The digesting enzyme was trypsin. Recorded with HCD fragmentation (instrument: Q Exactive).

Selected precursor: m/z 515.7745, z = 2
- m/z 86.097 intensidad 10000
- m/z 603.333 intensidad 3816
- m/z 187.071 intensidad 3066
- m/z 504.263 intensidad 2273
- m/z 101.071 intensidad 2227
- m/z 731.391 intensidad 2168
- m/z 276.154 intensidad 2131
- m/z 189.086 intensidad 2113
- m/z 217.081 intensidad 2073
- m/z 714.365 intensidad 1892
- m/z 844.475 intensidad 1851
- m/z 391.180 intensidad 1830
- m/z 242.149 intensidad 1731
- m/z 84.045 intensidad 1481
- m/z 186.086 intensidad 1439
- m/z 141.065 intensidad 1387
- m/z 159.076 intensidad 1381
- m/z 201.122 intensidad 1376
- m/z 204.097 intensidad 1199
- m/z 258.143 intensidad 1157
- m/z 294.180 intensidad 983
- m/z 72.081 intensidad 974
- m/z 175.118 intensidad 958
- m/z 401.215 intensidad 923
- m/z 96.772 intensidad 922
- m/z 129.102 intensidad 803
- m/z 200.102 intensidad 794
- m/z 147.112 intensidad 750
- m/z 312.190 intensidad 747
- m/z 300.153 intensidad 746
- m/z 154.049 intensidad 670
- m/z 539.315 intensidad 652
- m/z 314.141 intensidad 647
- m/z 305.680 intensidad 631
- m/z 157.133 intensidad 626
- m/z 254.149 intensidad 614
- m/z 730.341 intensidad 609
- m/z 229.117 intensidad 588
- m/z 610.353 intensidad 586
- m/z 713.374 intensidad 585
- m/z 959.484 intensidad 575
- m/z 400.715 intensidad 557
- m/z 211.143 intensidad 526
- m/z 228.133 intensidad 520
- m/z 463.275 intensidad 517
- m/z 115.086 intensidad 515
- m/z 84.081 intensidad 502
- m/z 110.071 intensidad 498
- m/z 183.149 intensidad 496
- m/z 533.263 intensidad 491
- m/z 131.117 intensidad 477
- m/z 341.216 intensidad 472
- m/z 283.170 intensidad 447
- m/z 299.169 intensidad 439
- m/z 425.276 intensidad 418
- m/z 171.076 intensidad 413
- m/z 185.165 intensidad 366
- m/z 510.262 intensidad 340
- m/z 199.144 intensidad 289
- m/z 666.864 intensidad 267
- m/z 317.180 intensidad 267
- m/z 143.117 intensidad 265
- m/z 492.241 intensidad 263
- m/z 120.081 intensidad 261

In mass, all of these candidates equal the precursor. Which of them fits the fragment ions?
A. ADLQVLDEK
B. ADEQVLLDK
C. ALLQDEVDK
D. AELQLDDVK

A, peptide ADLQVLDEK. Ion types: b and y; matched: 9 for A, 3 for B, 1 for C and 1 for D.

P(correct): 99%
Peaks accounted for: immonium V = 72.081, immonium E-H2O = 84.045, immonium K-NH3 = 84.081, immonium L/I = 86.097, immonium Q = 101.071, y1-H2O = 129.102, y1 = 147.112, a2 = 159.076, b2 = 187.071, int DL-CO = 201.122, int QV = 228.133, int DL = 229.117, int LQ = 242.149, y2-H2O = 258.143, y2 = 276.154, b3 = 300.153, int LQV = 341.216, y3 = 391.180, y4 = 504.263, y5 = 603.333, y6-H2O = 713.374, y6-NH3 = 714.365, y6 = 731.391, y7 = 844.475